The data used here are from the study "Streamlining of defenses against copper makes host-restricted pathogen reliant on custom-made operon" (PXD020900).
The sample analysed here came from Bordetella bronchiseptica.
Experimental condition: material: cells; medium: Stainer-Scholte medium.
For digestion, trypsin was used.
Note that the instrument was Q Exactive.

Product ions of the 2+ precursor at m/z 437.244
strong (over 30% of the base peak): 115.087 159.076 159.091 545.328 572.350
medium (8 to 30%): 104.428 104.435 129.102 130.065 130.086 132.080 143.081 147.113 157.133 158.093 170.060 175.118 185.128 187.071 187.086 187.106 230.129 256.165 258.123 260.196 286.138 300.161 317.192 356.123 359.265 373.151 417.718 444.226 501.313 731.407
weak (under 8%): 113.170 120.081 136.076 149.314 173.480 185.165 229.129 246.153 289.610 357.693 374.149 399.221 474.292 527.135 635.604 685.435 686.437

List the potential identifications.
- AAWADVIK - 99%

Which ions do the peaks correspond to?
159.091  imm. W
115.087  a2
545.328  y5
147.113  y1
143.081  b2
286.138  internal ADV
260.196  y2
129.102  y1-18
731.407  y6
373.151  internal WAD
130.086  y1-17
359.265  y3
474.292  y4
357.693  y6-17^2
399.221  internal ADVI
Probably co-isolated: DALAALAAR (2+), giving y1 175.118, b2 187.071, y2 246.153, y3 317.192, y5 501.313, y6 572.350, y7 685.435